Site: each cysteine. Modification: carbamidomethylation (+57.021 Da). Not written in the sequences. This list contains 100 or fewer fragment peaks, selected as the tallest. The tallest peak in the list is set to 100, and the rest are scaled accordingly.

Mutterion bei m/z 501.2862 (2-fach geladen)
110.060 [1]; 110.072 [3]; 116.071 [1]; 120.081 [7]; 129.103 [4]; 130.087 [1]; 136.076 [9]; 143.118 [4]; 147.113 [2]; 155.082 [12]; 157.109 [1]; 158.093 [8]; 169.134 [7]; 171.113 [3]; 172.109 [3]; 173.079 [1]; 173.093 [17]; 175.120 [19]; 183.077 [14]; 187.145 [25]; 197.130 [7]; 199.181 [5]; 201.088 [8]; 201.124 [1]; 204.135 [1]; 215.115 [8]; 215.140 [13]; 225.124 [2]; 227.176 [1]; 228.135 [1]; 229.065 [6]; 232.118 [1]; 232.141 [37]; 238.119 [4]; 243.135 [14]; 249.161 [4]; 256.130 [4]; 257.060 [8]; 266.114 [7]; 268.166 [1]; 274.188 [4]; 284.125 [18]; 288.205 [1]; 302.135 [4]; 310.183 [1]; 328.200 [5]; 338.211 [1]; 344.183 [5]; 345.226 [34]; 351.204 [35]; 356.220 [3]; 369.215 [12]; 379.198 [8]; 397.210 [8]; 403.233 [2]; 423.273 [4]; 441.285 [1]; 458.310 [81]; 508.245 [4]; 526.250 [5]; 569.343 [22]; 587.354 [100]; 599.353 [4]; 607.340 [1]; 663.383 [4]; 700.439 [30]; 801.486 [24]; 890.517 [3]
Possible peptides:
#1 EATLELLGR - confident, 99%
Molecular formula: C43H76N12O15 | Monoisotopic mass: 1000.5553 Da | Precursor mass error: +2.5 ppm | Intensity explained: 75% | Source protein: Tumor necrosis factor receptor superfamily member 1A (TNFRSF1A, P19438) | Protein positions: 415-423 | Organism: Homo sapiens | Neutral mass: 1000.558 Da | Residues the ladder does not order: E1-A2
Peak assignments:
int LG-CO 143.118
y1-H2O 157.109
y1-NH3 158.093
int LG 171.113
a2 173.093
y1 175.120
b2-H2O 183.077
int TL-CO 187.145
int TL-H2O 197.130
int LL-CO 199.181
b2 201.088
y2-NH3 215.115
int TL 215.140
int LE-H2O 225.124
int LL 227.176
y2 232.141
int LE 243.135
b3-H2O 284.125
b3 302.135
y3-NH3 328.200
int LEL-H2O 338.211
int TLE 344.183
y3 345.226
int LEL 356.220
b4-H2O 397.210
y4-NH3 441.285
y4 458.310
b5-H2O 526.250
y5-H2O 569.343
y5 587.354
y6 700.439
y7 801.486

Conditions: The sample comes from Homo sapiens. The digestion used trypsin. Fragmentation used: HCD.